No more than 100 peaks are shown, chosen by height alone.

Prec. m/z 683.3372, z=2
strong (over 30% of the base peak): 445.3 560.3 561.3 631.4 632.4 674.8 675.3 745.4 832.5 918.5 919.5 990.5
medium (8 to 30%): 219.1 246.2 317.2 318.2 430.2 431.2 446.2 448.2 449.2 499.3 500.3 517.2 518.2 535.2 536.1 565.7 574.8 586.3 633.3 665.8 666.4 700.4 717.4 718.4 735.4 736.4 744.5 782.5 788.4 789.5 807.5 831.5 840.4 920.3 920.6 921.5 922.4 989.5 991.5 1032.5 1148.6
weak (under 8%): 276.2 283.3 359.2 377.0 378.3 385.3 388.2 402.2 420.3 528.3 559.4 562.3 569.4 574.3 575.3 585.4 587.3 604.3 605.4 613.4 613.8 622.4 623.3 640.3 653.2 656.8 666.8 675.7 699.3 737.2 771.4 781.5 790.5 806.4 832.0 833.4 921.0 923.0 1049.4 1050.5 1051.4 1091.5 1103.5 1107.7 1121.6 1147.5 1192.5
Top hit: FAGTASSLADGAAAR - 99%
Chemical formula: C57H92N18O21; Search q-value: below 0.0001; Protein match: Uncharacterized protein (AB1Y20_008642, A0AB34ITM8); Protein positions: 133-147; Neutral mass: 1364.660 Da
Marked peaks:
b2+ 219.1
y2+ 246.2
b3+ 276.2
y3+ 317.2
b4-H2O+ 359.2
y4+ 388.2
a5+ 420.3
b5-H2O+ 430.2
y5+ 445.3
b5+ 448.2
b6-H2O+ 517.2
b6+ 535.2
y6+ 560.3
y13++ 574.3
b7-H2O+ 604.3
y7-H2O+ 613.4
b7+ 622.4
y7+ 631.4
precursor-H2O++ 674.8
precursor-NH3++ 675.3
b8-H2O+ 717.4
b8+ 735.4
b8+ 13C 736.4
y8+ 744.5
b9-H2O+ 788.4
b9+ 806.4
y9+ 831.5
y10+ 918.5
y11+ 989.5
b12+ 1049.4
y13+ 1147.5

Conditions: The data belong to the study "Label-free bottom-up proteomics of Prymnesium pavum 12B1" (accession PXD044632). The origin of the sample is Prymnesium parvum. Conditions of this sample: strain: 12B1; material: lyophilized cell pellet; extract: tryptic peptides (urea/SDS lysate). Enzyme: trypsin. Recorded with CID fragmentation (instrument: Orbitrap Fusion). Fragment tolerance: 0.5 m/z.